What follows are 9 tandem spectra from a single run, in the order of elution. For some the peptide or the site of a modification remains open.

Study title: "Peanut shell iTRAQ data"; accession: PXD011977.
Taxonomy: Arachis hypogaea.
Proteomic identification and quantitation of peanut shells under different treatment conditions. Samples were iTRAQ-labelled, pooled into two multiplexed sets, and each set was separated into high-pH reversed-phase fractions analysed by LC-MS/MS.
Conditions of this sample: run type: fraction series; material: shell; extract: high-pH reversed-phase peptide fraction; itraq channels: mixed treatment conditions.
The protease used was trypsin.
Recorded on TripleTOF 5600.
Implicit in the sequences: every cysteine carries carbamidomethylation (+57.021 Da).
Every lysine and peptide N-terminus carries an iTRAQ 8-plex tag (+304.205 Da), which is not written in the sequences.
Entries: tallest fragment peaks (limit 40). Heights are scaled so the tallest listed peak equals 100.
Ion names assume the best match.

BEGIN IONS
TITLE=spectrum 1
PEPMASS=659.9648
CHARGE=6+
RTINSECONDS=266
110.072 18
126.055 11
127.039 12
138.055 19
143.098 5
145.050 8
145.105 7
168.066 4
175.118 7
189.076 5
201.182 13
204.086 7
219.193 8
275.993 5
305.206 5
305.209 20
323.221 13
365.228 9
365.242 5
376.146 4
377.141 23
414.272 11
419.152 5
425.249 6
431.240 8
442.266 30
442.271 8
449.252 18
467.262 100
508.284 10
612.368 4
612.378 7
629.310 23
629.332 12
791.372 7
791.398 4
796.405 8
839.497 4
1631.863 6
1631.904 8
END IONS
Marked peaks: no assignments
Candidates, best first: unknown
Neutral mass: 3953.745 Da

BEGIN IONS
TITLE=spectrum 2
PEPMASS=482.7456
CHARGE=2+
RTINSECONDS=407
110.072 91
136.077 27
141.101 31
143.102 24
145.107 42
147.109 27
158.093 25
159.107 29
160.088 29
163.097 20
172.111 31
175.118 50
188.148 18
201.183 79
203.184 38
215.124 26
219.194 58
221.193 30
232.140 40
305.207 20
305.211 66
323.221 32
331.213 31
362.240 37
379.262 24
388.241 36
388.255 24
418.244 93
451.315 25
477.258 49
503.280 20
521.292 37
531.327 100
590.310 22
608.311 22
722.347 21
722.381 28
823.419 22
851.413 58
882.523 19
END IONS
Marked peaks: no assignments
Candidates, best first: no peptide assigned
Neutral mass: 963.477 Da

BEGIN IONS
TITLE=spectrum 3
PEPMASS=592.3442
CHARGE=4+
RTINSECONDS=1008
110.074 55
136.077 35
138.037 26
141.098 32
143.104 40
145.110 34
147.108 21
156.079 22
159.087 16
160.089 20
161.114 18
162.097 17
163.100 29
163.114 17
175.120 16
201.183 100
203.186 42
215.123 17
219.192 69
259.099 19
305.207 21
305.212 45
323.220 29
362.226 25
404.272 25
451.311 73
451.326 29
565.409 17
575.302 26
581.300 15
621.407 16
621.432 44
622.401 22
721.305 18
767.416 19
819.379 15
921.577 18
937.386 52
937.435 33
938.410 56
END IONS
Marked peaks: no assignments
Candidates, best first: no peptide assigned
Neutral mass: 2365.348 Da

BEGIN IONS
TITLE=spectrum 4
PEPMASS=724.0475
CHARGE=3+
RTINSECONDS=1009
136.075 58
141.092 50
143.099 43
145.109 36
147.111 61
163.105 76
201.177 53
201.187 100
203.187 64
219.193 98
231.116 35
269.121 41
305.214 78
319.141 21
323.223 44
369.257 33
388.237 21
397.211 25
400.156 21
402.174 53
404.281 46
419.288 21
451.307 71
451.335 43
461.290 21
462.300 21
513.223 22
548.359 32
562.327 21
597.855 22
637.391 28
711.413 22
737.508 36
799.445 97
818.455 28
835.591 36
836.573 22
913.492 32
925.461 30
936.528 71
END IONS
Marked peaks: no assignments
Candidates, best first: no reliable match
Neutral mass: 2169.121 Da

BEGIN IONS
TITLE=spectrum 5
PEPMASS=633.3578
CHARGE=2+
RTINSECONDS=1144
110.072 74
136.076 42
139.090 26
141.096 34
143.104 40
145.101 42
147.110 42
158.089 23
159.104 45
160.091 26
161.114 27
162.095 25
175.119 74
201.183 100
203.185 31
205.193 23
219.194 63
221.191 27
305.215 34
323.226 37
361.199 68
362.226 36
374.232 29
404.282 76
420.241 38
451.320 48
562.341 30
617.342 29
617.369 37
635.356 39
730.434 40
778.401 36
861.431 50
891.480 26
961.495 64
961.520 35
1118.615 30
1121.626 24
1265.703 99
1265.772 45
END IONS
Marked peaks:
158.089: y1-NH3
175.119: y1
617.369: y5
730.434: y6
778.401: b4
891.480: b5
1265.703: parent
Candidates, best first:
  ACIELLSR | 85%
PTMs: only the fixed ones
Matched intensity: 20%
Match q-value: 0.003
Neutral mass: 1264.701 Da

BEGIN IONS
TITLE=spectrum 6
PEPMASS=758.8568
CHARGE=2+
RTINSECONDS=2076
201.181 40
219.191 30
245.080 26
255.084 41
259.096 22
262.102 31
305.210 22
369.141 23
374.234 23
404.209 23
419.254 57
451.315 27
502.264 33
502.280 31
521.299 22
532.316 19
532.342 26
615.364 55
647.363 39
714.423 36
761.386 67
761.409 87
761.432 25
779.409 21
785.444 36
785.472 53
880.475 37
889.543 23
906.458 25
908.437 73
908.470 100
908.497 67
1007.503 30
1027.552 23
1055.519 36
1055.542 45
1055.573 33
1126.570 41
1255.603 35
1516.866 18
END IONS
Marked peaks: no assignments
Candidates, best first: no peptide assigned
Neutral mass: 1515.699 Da

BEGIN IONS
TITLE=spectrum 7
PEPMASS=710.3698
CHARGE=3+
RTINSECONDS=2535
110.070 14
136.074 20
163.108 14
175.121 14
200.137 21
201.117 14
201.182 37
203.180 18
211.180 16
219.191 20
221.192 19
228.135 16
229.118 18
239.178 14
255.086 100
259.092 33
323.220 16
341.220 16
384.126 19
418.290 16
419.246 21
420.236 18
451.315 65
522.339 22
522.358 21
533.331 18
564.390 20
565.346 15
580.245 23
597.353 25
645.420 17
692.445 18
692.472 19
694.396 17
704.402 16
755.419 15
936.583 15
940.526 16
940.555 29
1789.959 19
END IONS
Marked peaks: no assignments
Candidates, best first: no reliable match
Neutral mass: 2128.088 Da

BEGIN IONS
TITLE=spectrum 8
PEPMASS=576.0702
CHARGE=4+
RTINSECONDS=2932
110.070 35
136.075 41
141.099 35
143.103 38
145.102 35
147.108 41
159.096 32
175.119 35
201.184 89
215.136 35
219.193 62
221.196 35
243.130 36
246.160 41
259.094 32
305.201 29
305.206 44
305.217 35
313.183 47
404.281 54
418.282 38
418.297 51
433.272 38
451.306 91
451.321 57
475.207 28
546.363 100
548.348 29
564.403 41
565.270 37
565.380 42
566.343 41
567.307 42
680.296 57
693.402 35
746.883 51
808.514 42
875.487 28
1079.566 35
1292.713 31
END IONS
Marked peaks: no assignments
Candidates, best first: none found
Neutral mass: 2300.252 Da

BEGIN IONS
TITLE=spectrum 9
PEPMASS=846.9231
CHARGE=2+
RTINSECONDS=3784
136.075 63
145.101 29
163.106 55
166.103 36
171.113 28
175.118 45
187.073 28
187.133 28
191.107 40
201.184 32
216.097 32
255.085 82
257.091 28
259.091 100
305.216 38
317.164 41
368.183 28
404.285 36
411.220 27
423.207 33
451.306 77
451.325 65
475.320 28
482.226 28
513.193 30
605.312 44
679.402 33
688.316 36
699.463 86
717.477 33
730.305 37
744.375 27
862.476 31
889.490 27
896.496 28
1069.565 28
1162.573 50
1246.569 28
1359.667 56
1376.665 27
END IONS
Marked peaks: no assignments
Candidates, best first: no peptide assigned
Neutral mass: 1691.832 Da